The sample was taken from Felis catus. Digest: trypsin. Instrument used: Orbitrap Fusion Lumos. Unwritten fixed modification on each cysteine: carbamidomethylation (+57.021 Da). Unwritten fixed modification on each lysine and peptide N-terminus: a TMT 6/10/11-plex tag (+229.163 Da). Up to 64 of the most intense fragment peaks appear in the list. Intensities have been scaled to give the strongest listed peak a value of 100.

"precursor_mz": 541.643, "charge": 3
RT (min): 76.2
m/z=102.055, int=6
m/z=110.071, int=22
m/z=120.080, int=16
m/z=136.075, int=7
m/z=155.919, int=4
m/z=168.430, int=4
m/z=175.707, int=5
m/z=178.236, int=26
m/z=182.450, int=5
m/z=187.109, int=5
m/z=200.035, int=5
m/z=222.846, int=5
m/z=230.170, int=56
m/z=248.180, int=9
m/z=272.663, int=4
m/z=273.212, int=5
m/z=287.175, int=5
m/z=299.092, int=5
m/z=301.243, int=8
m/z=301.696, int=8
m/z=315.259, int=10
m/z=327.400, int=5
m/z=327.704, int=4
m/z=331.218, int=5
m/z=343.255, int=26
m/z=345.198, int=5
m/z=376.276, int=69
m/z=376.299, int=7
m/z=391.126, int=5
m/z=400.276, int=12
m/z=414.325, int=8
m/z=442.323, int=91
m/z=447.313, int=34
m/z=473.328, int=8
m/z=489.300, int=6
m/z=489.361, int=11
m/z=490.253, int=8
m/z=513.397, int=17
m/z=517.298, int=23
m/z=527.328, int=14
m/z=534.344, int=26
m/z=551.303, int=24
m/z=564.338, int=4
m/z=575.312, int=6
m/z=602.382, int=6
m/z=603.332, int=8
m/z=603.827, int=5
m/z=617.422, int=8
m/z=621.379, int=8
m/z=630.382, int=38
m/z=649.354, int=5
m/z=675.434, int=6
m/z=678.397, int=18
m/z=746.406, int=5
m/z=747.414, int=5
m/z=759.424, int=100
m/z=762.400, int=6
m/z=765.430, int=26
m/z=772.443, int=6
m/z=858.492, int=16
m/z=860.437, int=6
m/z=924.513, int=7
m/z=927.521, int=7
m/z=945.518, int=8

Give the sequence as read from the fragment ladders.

In neutral form, the 3+ precursor at m/z 541.643 has a mass of 1621.907 Da.

y series, read from the C-terminus, starting from water plus a proton (19.018):
y1 376.276: +357.258 = K(+229.16)
y2 447.313: +71.037 = A
y3 534.344: +87.031 = S
y4 621.379: +87.035 = S
y5 678.397: +57.018 = G
y6 765.430: +87.033 = S
From: last y ion; to: whole peptide (MH+); difference: 857.48 = a gap (residues unknown)

b ladder as read from the N-terminus, with a proton (1.007) as the base:
b1 331.218: +330.211 = T with the terminal +229.16
b2 517.298: +186.080 = W
b3 630.382: +113.084 = L/I
b4 759.424: +129.042 = E
b5 858.492: +99.068 = V
b6 945.518: +87.026 = S

TWIEVSGSSAK is the matched peptide, and its calculated mass is 1621.908 Da. The steps do not tell L from I, so the letters chosen there are not shown by the ladders.

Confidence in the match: 99%
Fragment assignments:
Imm-E: 102.055
internal VS: 187.109
tag ion: 230.170
b1: 331.218
y1: 376.276
y2: 447.313
a2: 489.300
b2: 517.298
y3: 534.344
a3: 602.382
y4: 621.379
b3: 630.382
y5: 678.397
y6-H2O: 747.414
b4: 759.424
y6: 765.430
b5: 858.492
b6-H2O: 927.521
b6: 945.518